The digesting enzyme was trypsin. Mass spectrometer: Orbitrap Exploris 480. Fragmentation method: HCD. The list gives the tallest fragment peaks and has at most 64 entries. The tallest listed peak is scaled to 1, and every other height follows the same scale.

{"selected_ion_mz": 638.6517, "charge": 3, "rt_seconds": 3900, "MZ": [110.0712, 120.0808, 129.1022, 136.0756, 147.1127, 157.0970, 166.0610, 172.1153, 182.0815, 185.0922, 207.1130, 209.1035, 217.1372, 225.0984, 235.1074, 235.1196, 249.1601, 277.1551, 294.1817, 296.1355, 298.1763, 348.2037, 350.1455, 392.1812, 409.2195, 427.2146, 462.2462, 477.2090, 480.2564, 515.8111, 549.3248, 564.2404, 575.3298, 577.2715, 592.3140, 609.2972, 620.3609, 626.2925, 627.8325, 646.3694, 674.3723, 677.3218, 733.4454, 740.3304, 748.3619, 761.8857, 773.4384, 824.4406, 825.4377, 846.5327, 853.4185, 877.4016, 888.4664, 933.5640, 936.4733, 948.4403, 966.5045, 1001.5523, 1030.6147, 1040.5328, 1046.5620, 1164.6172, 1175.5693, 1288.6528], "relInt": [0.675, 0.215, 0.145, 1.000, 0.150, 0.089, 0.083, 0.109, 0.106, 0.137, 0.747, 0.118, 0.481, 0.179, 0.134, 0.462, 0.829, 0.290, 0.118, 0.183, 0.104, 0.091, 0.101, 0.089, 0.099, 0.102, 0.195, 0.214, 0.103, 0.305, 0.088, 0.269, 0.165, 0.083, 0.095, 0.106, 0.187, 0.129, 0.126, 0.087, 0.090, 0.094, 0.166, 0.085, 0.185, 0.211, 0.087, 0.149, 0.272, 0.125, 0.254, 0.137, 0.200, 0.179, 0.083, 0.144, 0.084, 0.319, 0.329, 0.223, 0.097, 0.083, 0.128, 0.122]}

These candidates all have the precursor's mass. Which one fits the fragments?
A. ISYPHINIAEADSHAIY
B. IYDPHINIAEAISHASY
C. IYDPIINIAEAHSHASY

B - IYDPHINIAEAISHASY. b and y ions matched to peaks: 2 for A, 16 for B and 6 for C.

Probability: 0.99
Fragment assignments: immonium Y at 136.0756; a2+ at 249.1601; immonium H at 110.0712; b2+ at 277.1551; y5+ at 564.2404; b7+ at 853.4185; y4+ at 477.2090; y14++ at 761.8857; internal PHIN at 462.2462; y7+ at 748.3619; internal SHA at 296.1355; internal PHINI at 575.3298; y9+ at 948.4403; y8+ at 877.4016; b5+ at 626.2925; y11+ at 1175.5693; y12+ at 1288.6528; y1+ at 182.0815; b7++ at 427.2146; internal DPH at 350.1455; internal AISH at 409.2195; y6+ at 677.3218; internal PHI at 348.2037; b3+ at 392.1812; internal PHINIA at 646.3694; b8+ at 966.5045